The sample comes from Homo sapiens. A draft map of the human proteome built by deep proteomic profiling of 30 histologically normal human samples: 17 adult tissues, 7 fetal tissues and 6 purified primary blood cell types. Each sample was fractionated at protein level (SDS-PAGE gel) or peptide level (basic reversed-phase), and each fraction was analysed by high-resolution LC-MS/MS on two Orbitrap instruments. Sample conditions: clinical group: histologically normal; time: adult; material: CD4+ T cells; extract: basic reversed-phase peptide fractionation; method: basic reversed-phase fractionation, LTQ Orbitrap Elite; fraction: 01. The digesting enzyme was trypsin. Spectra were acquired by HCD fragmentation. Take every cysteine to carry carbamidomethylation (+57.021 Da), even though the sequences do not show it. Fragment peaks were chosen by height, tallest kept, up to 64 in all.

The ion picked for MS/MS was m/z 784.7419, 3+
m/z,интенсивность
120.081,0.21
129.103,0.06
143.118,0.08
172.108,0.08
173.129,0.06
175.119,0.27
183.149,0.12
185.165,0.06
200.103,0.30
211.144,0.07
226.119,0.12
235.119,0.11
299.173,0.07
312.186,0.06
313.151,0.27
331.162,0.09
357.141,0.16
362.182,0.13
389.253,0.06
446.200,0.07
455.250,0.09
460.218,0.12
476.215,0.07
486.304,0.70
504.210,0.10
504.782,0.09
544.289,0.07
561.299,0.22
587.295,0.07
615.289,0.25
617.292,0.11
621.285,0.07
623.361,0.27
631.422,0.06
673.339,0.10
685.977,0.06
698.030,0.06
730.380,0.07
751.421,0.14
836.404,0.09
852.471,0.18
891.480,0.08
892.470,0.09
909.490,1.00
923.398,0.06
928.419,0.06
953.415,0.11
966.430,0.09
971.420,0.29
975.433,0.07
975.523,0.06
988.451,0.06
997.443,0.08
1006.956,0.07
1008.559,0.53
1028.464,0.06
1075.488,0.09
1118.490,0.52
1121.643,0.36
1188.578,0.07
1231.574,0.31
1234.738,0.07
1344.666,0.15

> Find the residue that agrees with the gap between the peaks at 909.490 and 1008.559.
Here the gap is 99.069, a match for valine (V) with its residue mass of 99.068.

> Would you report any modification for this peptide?
Modified: yes (carbamylation on the N-terminus).

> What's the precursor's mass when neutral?
2351.204 Da, found by subtracting 1.00728 from the m/z and multiplying the difference by 3.

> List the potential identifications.
[Carbamyl]-SISFHPSGDFILVGTQHPTLR [high, 99%]

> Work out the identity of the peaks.
y8 at 909.490 | y4 at 486.304 | y9 at 1008.559 | b10 at 1118.490 | y10 at 1121.643 | b11 at 1231.574 | b9 at 971.420 | b3-H2O at 313.151 | y5 at 623.361 | y1 at 175.119 | b5 at 615.289 | Imm-F at 120.081 | y7 at 852.471 | internal PSGD at 357.141 | b12 at 1344.666 | y6 at 751.421 | b4-H2O at 460.218 | b2-H2O at 226.119 | internal HP at 235.119 | internal PSGDFI at 617.292 | b9-H2O at 953.415 | internal PSGDF at 504.210 | y8²⁺ at 455.250 | y9²⁺ at 504.782 | b3 at 331.162 | y8-NH3 at 892.470 | y8-H2O at 891.480 | a5 at 587.295 | y11 at 1234.738 | y3 at 389.253 | y5²⁺ at 312.186

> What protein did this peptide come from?
Cleavage stimulation factor subunit 1 (CSTF1, Q05048), residues 222 to 242.

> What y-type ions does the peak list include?
y1, y3, y4, y5, y6, y7, y8, y9, y10 and y11.